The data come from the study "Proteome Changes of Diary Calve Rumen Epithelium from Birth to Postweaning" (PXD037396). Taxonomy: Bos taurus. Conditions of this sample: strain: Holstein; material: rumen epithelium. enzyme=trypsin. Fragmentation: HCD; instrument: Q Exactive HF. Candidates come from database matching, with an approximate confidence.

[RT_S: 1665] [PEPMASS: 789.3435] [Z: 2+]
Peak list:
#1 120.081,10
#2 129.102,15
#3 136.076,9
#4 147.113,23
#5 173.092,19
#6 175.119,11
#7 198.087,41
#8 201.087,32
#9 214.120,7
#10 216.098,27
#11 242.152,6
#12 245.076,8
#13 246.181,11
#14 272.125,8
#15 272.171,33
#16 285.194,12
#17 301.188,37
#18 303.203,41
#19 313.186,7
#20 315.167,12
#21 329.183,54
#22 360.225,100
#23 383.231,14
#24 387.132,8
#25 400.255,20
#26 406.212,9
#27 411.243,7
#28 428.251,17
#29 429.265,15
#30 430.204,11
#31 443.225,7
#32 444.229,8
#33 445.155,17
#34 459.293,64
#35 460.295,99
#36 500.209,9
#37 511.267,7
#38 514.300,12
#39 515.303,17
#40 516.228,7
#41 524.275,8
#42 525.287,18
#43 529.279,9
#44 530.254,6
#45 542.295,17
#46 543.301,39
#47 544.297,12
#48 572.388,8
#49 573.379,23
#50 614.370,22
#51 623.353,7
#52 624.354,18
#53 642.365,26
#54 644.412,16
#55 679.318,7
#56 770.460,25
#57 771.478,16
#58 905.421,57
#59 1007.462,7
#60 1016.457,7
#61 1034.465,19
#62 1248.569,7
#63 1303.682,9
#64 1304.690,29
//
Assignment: AEEDVEPEC(+57.02)IMQK
Estimated confidence: near certain
Could also be: none close
Elemental formula: C64H104N16O26S2; Precursor mass error: -1.6 ppm; Explained intensity: 16%; Bonds covered: 7 of 12; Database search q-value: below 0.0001; Organism: Bos taurus; Measured neutral mass: 1576.672 Da
Peak annotations: y1 147.113, y3 406.212, y7 905.421, y8 1034.465, y10 1248.569, b2 201.087, b4 445.155, y1-H2O 129.102, y8-H2O 1016.457, a2 173.092